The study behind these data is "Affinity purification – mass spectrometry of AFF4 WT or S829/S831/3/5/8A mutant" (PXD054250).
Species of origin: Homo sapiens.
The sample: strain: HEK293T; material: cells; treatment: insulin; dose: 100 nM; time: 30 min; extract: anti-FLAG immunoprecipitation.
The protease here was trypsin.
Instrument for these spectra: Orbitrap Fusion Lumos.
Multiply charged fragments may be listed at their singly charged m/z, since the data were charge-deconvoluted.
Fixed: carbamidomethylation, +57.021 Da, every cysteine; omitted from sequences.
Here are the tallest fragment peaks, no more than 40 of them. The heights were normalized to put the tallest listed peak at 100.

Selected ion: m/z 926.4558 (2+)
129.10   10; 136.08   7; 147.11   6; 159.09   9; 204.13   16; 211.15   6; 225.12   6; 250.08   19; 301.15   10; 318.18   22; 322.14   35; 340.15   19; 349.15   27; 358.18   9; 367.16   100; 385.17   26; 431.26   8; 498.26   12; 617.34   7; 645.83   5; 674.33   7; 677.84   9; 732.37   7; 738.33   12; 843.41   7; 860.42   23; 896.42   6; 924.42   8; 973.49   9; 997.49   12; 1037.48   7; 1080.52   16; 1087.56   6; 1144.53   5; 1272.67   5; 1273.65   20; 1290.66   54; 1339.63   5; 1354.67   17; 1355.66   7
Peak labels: y1+ (147.11) | y2+ (204.13) | y3+ (318.18) | y4+ (431.26) | y5+ (617.34) | y6+ (732.37) | y7+ (860.42) | y8+ (997.49) | y9+ (1144.53) | y11+ (1354.67) | y11++ (677.84) | b4+ (385.17) | b5+ (498.26) | y1-H2O+ (129.10) | y3-NH3+ (301.15) | y7-NH3+ (843.41) | y9-CH4SO+ (1080.52) | y11-CH4SO+ (1290.66) | y11-CH4SO++ (645.83) | b4-H2O+ (367.16) | int(LP) (211.15) | int(E(-18.01)L) (225.12) | int(PIM(+15.99)) (358.18) | int(PIM(+15.99)HQD) (738.33) | imm. W (159.09)
Putative peptide: SVSE(-18.01)LPIM(+15.99)HQDWLNGK
Certainty: outside chance
Close rivals: S(-18.01)VSELPIM(+15.99)HQDWLNGK [outside chance]; SVS(-18.01)ELPIM(+15.99)HQDWLNGK [outside chance]
Precursor neutral mass: 1850.897 Da